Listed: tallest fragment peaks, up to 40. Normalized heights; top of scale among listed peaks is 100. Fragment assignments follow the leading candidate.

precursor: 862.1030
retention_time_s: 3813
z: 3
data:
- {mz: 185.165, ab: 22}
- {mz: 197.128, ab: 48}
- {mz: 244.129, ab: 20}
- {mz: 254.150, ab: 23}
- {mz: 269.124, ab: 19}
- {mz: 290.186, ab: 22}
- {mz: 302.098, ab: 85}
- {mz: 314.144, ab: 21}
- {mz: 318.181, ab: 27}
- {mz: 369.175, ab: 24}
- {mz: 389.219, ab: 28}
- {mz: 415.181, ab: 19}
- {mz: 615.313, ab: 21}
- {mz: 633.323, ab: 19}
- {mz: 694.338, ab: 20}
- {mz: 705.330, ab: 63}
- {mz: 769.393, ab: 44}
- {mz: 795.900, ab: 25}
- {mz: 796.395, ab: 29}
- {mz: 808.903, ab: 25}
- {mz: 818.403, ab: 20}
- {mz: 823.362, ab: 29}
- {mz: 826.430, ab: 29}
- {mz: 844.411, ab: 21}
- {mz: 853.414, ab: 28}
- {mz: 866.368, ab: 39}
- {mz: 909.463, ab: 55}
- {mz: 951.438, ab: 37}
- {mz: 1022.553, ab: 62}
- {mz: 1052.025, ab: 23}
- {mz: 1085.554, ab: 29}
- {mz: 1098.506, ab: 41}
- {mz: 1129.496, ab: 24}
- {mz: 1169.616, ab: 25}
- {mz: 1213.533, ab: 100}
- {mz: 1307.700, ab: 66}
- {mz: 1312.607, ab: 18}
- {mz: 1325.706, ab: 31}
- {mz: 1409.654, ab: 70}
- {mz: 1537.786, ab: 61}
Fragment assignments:
- y7, 826.430
- y9 +PV, 1022.553
- y10 +F, 1169.616
- y12 +GV, 1325.706
- y14 +PD, 1537.786
- y14²⁺, 769.393
- y20²⁺, 1085.554
- b3 +GDE, 302.098
- b4 +L, 415.181
- y12-H2O, 1307.700
- internal PVG, 254.150
- internal PDGV, 369.175
- internal PVSTFT, 633.323
Interpretation: GDELPVSTFTPDGVFPVGTTKYEK 0.90
Molecular formula: C118H178N26O39
Calculated mass: 2583.2745 Da
Explained intensity: 37%
Bond coverage: 7 of 23
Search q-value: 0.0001
Observed mass: 2583.287 Da
Order not shown by the fragments: G1-E3, P5-T10, P11-D12, G13-V14, P16-V17, G18-K24

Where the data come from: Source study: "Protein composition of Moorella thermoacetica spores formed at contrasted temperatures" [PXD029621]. The biological material was derived from Moorella thermoacetica ATCC 39073. Conditions of this sample: strain: ATCC 39073; material: spores; treatment: sporulation at 55 °C; medium: meat liver agar; extract: total spore protein extract. The protein sample was treated with trypsin for digestion. Run on Exactive Plus, fragmented with HCD.